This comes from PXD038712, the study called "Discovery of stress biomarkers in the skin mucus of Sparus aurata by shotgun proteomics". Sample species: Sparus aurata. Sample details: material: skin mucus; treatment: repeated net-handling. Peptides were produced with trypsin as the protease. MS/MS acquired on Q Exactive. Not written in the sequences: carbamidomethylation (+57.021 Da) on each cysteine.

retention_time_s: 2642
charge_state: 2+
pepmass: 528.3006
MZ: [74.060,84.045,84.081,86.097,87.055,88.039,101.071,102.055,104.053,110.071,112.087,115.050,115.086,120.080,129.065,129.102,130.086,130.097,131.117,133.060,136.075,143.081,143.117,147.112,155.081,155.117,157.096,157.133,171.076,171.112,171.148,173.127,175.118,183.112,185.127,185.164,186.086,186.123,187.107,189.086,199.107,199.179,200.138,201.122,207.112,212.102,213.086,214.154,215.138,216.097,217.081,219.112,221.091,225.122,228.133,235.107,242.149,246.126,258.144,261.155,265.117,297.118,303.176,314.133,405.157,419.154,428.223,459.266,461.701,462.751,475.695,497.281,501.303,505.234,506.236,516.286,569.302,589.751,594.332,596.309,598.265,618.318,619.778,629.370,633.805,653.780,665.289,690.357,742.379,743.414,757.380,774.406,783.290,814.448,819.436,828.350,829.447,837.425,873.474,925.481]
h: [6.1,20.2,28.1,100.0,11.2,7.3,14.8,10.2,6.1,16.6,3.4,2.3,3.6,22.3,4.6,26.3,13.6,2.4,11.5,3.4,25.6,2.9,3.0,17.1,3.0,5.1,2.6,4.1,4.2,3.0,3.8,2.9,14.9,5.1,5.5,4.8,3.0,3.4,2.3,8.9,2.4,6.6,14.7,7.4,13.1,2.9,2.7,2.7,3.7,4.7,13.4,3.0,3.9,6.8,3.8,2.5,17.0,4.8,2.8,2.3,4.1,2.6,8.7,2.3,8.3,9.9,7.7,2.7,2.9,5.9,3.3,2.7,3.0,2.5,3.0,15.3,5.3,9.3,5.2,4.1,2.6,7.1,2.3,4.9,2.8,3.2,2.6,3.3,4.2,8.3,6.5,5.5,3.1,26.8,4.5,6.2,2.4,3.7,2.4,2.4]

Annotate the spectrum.
imm Q-NH3 84.045
imm L/I 86.097
imm N 87.055
imm Q 101.071
imm R-NH3 112.087
y(1) 175.118
a(2) 214.154
b(2)-NH3 225.122
internal-LGG 228.133
b(2) 242.149
y(4) 459.266
y(5) 516.286
y(6) 629.370
y(7) 743.414
y(8) 814.448
y(9)-NH3 925.481

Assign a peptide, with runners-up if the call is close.
IQANLGGNLR
Reliability: high, 99%
Runners-up: n/a

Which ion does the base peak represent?
m/z 86.097 is imm L/I: the immonium ion of leucine or isoleucine.

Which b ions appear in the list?
b2.